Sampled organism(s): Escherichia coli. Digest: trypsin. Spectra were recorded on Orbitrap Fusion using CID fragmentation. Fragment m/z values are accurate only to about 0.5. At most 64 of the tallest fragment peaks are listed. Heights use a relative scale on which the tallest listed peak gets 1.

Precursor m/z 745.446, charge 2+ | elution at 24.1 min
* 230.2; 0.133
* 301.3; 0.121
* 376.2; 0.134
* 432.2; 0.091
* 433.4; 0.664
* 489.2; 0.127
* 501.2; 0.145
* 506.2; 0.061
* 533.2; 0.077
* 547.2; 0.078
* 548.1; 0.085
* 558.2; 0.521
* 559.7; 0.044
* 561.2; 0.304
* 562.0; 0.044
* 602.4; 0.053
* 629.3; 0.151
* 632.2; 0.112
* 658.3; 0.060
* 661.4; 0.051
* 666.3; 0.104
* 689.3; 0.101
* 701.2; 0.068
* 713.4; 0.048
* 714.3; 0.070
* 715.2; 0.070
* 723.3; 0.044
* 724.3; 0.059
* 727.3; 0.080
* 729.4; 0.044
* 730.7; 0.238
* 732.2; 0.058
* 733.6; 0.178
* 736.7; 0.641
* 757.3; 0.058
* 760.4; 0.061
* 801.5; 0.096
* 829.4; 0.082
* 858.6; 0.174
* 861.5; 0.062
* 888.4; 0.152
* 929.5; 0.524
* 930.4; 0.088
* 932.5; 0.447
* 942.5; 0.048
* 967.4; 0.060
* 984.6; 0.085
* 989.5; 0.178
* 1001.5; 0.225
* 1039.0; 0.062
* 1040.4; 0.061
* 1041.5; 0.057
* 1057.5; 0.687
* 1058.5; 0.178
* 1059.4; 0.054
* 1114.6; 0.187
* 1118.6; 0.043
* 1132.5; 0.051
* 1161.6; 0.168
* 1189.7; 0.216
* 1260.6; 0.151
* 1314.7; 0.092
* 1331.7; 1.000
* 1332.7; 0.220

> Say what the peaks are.
301.3 b1, 376.2 y1, 489.2 y2, 501.2 b3, 559.7 y8++, 602.4 y3, 632.2 b4, 661.4 a5, 689.3 b5, 713.4 y4-NH3, 732.2 a6, 736.7 precursor-H2O++, 760.4 b6, 801.5 y5, 858.6 y6, 888.4 b7, 989.5 y7, 1001.5 b8, 1114.6 b9, 1118.6 y8, 1189.7 y9

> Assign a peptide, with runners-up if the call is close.
- [+229.1629]-AAEMGAQIIK[+229.1629] (confidence 0.99)

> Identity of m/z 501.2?
The peak at m/z 501.2 comes from b3, that is, the first 3 residues (AAE), charge 1+.

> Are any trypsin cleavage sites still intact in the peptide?
None were missed.

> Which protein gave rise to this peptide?
3-hydroxy-5-phosphonooxypentane-2,4-dione thiolase (lsrF, P76143), residues 194 to 203.

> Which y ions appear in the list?
y1, y2, y3, y5, y6, y7, y8 and y9.